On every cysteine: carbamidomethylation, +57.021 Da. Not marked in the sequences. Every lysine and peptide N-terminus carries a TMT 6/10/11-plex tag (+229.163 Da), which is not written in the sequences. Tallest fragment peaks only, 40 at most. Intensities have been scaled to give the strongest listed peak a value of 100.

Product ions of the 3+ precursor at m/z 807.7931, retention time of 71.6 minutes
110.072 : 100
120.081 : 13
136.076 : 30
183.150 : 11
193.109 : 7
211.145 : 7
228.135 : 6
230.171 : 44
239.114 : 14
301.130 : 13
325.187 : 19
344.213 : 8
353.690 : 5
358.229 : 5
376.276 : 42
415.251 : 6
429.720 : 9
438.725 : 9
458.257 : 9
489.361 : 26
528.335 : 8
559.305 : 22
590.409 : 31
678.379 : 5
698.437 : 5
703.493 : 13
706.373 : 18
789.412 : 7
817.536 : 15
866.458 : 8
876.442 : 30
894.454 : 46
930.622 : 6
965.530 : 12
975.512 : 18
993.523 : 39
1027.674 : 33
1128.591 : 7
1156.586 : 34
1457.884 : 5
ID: NNTFTSVYHTPLNLTLK
Certainty: 99%
Modified residues: only the fixed ones; Formula: C105[13C]8H179N25[15N]2O31; Calculated monoisotopic mass: 2420.3469 Da; Share of listed intensity explained: 92%; Bond coverage: 14 of 16; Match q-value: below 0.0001; Species: Mus musculus
Explained peaks:
y1 +K	376.276
y2 +L	489.361
y3 +T	590.409
y4 +L	703.493
y5 +N	817.536
y6 +L	930.622
y7 +P	1027.674
b1 +N	344.213
b2 +N	458.257
b3 +T	559.305
b4 +F	706.373
b6 +TS	894.454
b7 +V	993.523
b8 +Y	1156.586
b5-18	789.412
b6-18	876.442
b7-18	975.512
a4	678.379
a6	866.458
a7	965.530
a8	1128.591
internal PL-28	183.150
internal PL	211.145
internal LN	228.135
internal HT	239.114
internal YH	301.130
internal PLN	325.187
immonium H	110.072
immonium F	120.081
immonium Y	136.076
whole tag	230.171

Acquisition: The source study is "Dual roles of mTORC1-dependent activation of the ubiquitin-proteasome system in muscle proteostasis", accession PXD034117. The sample was obtained from Mus musculus. Sample details: material: skeletal muscle. The enzyme used for digestion was trypsin. Acquired on Q Exactive HF.